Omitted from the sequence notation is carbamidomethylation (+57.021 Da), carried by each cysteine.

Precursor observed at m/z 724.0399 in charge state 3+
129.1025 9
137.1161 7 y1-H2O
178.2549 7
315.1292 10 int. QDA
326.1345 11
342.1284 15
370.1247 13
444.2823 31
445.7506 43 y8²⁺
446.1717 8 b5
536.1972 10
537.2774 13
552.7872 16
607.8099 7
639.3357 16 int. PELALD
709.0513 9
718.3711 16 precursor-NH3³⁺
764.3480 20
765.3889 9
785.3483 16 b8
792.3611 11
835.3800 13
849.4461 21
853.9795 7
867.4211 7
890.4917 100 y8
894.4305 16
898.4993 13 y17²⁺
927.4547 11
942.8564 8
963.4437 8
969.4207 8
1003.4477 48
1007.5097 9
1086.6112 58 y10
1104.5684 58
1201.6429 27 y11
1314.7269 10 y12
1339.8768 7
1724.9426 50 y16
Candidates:
1. MGGEAPELALDPVPQDASTK[+8.0142]K[+8.0142] [90%]
Modified residues: a heavy SILAC label on K20 and a heavy SILAC label on K21 | Molecular formula: C80[13C]12H152N20[15N]4O33S | Calculated monoisotopic mass: 2169.0958 Da | Mass error: +0.9 ppm | Explained intensity: 48% | Backbone bonds with an ion: 7 of 20 | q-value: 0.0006 | Source protein: Apoptosis regulator BAX (BAX, Q07812) | Residues: 38-58 | Neutral mass: 2169.098 Da | Residues the ladder does not order: M1-E4, P6-L8, P12-V13, P14-K21

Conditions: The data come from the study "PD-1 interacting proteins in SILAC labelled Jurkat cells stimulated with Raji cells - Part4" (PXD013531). The sample was obtained from Homo sapiens. Sample details: strain: Jurkat T cells with heavy-labelled Raji B cells; material: PD-1-OST affinity-purified complexes from cell lysate; extract: Strep-Tactin affinity purification. Protein cleavage by trypsin. MS used: Orbitrap Fusion Lumos. Where isotope peaks gave a fragment's charge, it was converted to its singly charged m/z.